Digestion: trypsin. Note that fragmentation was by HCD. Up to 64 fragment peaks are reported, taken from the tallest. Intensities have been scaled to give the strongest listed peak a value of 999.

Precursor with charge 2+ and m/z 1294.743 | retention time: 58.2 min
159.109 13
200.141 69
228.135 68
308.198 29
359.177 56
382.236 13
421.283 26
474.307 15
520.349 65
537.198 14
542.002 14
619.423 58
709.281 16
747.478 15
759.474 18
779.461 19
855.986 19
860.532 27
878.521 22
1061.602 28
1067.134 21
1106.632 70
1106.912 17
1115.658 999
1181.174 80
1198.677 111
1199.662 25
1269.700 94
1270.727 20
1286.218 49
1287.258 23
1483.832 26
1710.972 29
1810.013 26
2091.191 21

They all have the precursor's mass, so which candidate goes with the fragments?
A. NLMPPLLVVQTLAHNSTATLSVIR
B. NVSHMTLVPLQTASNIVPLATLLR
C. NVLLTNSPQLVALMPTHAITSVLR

Option A: NLMPPLLVVQTLAHNSTATLSVIR. Tally of matched b and y ions: 17 for A, 0 for B and 2 for C.

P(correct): 99%
Interpreted peaks: y4 (474.31) | y7 (759.47) | y8 (860.53) | y10 (1061.60) | y11 (1198.68) | y12 (1269.70) | y14 (1483.83) | y16 (1710.97) | y16^2 (855.99) | y17 (1810.01) | y20^2 (1067.13) | y21^2 (1115.66) | y22^2 (1181.17) | b2 (228.14) | b3 (359.18) | b7 (779.46) | b8 (878.52) | y21-H2O^2 (1106.63) | a2 (200.14) | prec-NH3^2 (1286.22) | internal PPL (308.20) | internal PPLL (421.28) | internal PPLLV (520.35) | internal PPLLVV (619.42)